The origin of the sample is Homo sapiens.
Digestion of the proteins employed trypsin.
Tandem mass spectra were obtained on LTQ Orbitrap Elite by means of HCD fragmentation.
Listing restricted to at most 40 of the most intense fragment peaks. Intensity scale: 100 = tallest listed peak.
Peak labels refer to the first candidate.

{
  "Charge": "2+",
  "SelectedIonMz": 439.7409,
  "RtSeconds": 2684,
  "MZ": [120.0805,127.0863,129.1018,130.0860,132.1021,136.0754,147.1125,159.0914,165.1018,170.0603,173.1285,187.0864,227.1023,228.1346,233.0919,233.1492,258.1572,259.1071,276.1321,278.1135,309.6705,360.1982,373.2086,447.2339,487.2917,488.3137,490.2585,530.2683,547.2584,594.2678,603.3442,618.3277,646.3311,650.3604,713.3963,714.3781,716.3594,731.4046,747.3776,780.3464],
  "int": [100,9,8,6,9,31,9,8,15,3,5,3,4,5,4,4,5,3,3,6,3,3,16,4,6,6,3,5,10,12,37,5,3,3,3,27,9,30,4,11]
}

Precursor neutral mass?
In daltons, 877.467, from (m/z − 1.00728) × 2.

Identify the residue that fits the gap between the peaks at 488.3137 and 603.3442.
A gap of 115.0305 fits aspartate (D), residue mass 115.0269.

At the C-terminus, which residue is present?
Residue: leucine or isoleucine (L/I).

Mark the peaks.
132.1021 (y1), 233.1492 (y2), 488.3137 (y4), 603.3442 (y5), 731.4046 (y6), 276.1321 (b2), 547.2584 (b4), 646.3311 (b5), 747.3776 (b6), 713.3963 (y6-18), 714.3781 (y6-17), 259.1071 (b2-17), 120.0805 (F immonium)

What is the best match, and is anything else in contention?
{"FQDRVTI": "99%"}

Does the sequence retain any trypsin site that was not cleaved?
Yes: after R4 (1 in all).

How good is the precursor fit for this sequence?
Error in ppm: +1.7 (calculated m/z 439.7402).

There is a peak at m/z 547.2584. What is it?
That peak, m/z 547.2584, is b4: the first 4 residues (FQDR), charge 1+.